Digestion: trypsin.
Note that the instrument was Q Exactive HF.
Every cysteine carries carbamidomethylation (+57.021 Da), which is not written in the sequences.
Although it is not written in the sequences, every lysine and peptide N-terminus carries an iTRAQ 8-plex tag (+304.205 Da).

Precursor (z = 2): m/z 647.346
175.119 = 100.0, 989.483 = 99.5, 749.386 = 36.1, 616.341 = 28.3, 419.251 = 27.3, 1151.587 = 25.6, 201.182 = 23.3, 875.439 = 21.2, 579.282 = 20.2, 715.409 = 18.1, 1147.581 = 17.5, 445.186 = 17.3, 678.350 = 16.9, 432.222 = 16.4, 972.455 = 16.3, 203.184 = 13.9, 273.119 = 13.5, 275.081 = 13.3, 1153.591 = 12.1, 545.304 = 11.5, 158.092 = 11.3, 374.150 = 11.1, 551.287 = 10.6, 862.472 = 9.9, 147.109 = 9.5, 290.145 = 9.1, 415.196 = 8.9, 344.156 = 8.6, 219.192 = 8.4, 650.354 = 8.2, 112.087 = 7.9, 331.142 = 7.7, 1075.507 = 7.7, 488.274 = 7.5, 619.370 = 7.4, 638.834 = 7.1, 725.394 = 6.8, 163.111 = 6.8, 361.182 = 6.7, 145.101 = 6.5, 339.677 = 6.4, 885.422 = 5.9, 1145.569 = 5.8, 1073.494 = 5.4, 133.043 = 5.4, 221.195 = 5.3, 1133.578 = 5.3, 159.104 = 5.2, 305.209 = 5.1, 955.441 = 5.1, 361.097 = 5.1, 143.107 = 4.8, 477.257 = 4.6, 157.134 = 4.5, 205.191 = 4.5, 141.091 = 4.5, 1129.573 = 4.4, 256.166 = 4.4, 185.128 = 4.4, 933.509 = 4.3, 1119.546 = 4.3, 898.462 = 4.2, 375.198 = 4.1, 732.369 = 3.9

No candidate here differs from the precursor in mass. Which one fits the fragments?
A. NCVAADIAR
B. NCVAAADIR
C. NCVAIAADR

(C)
Matching b and y ions: 9 for A, 9 for B and 14 for C.

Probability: 99%
Ions assigned: 112.087 (imm(R-NH3)), 133.043 (imm(C(cam))), 157.134 (int. AI-CO), 158.092 (y1-NH3+), 175.119 (y1+), 185.128 (int. AI), 256.166 (int. AIA), 273.119 (y2-NH3+), 290.145 (y2+), 331.142 (int. CVA), 344.156 (y3-NH3+), 361.182 (y3+), 415.196 (y4-NH3+), 419.251 (b1+), 432.222 (y4+), 545.304 (y5+), 551.287 (a2+), 579.282 (b2+), 616.341 (y6+), 638.834 (prec-NH3++), 650.354 (a3+), 678.350 (b3+), 715.409 (y7+), 732.369 (b4-NH3+), 749.386 (b4+), 862.472 (b5+), 875.439 (y8+), 933.509 (b6+)